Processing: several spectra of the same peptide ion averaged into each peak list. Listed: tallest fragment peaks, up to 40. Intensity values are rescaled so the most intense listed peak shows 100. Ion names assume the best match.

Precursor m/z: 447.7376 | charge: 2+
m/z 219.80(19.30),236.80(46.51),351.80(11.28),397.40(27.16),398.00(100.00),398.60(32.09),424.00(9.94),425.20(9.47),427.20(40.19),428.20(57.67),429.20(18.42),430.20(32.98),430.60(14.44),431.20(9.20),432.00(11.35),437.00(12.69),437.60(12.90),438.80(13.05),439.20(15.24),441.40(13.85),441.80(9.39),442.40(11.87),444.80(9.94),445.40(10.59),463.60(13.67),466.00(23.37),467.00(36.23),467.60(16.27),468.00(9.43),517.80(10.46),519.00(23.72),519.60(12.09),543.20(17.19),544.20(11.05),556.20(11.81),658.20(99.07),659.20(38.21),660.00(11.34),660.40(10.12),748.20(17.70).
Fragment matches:
y4	428.20
y5	543.20
y6	658.20
y7++	398.00
b4	467.00
b7	748.20
precursor-H2O++	438.80
y4 M+1	429.20
y6 M+1	659.20
Leading candidate: VHDDAPLK, probability 98%
Matched intensity: 44%

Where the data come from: The biological material was derived from Danio rerio. Method used for fragmentation: CID. Expect fragment mass errors of up to 0.5 m/z.